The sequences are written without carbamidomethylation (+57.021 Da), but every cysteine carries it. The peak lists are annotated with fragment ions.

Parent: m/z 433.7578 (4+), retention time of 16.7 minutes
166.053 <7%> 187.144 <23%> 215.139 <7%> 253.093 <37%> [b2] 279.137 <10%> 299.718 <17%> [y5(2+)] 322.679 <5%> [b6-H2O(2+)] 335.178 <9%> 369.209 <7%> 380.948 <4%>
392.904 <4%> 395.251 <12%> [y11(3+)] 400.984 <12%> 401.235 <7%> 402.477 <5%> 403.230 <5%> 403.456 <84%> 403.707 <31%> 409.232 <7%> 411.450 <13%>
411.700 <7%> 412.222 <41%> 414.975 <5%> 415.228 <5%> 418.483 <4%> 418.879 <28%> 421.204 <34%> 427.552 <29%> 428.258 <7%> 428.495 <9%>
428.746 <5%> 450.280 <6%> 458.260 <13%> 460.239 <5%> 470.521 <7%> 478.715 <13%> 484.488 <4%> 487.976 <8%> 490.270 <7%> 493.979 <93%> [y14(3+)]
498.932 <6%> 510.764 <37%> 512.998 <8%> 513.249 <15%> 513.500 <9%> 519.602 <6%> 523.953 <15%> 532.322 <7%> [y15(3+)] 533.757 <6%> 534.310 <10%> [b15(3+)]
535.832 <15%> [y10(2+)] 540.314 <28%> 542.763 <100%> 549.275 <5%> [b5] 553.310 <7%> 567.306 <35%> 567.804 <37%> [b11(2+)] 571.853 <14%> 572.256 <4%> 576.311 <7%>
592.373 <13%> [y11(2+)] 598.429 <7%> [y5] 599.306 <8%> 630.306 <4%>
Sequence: HDPAKLGKTGEPIKKL
Match probability: 90%
Theoretical neutral mass: 1731.0043 Da
Matched intensity: 25%
Backbone bonds with an ion: 6 of 15
Order taken from the database: P3-K5, G7-E11, P12-K15

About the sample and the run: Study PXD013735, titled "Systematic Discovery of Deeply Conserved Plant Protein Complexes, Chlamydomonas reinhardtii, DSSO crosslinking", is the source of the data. The sample derives from Chlamydomonas reinhardtii. Cleaved with chymotrypsin. Measured on Orbitrap Fusion Lumos (CID).